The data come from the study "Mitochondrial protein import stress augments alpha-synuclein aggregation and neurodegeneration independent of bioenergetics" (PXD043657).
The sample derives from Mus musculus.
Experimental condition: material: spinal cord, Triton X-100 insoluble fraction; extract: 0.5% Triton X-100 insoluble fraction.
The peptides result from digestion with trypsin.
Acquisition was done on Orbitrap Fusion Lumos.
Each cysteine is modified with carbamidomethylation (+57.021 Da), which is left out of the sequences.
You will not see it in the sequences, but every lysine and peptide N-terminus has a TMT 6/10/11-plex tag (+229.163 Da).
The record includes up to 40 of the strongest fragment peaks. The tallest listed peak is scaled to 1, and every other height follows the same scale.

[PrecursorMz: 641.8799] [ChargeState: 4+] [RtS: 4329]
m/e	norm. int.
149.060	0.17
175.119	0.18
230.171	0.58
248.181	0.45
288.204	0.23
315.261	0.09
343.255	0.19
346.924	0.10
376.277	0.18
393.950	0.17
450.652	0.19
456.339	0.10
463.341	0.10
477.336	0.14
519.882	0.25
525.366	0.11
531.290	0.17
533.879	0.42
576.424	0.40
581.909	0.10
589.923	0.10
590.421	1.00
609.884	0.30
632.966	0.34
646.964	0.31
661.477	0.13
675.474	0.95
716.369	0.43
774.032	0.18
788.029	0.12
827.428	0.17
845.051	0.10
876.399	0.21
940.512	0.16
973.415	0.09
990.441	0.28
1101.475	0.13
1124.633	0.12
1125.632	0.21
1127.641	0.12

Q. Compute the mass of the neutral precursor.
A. Taking the proton mass 1.00728 off the m/z and then multiplying by 4 gives 2563.490 Da.

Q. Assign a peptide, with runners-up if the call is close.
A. KRPIILIGPQNCGQNELR, near certain, 99%

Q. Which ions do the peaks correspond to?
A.
  175.12 y1
  230.17 tag ion
  288.20 y2
  393.95 b6(3+)
  450.65 b8(3+)
  477.34 b4(2+)
  525.37 b5-NH3(2+)
  531.29 y4
  533.88 b5(2+)
  581.91 b6-NH3(2+)
  590.42 b6(2+)
  646.96 b7(2+)
  675.47 b8(2+)
  716.37 y6
  788.03 b10(2+)
  845.05 b11(2+)
  876.40 y7
  973.42 y8-NH3
  990.44 y8
  1101.48 y9-NH3